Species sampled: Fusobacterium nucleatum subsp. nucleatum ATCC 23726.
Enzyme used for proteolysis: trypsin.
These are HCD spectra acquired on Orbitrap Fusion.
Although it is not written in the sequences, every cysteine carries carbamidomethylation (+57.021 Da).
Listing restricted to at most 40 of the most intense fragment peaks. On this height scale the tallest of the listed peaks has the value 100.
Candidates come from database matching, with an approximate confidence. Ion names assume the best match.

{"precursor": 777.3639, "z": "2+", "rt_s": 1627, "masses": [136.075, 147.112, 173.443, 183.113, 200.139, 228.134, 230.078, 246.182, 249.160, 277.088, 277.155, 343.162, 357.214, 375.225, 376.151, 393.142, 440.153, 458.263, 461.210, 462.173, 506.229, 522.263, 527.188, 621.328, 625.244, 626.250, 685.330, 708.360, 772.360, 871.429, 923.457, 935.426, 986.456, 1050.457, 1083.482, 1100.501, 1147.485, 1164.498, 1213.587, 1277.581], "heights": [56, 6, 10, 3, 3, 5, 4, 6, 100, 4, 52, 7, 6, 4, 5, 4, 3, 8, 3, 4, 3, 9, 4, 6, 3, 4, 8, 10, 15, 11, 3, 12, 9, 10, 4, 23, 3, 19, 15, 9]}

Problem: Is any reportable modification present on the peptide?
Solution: Yes, it is modified: oxidation on M9.

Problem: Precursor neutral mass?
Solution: Applying (m/z − 1.00728) × 2 yields 1552.713 Da.

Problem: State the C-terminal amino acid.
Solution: Lysine, written K.

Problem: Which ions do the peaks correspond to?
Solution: 249.160 a2; 136.075 imm Y; 277.155 b2; 1100.501 y9-64; 1164.498 y9; 772.360 y6; 1213.587 y10-64; 935.426 y7; 871.429 y7-64; 1050.457 y8; 708.360 y6-64; 986.456 y8-64; 522.263 y4; 1277.581 y10; 685.330 y5; 458.263 y4-64; 343.162 int IND; 147.112 y1; 621.328 y5-64; 246.182 y2; 357.214 y3-18; 228.134 int IN; 393.142 int NDY; 375.225 y3; 277.088 int M[+15.9949]E; 527.188 int SYM[+15.9949]E; 230.078 int ND; 1147.485 y9-17; 440.153 int YM[+15.9949]E; 506.229 int YIND; 200.139 int IN-28

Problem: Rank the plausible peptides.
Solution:
1. IYINDYSYM[+15.9949]EVK (confident, 99%)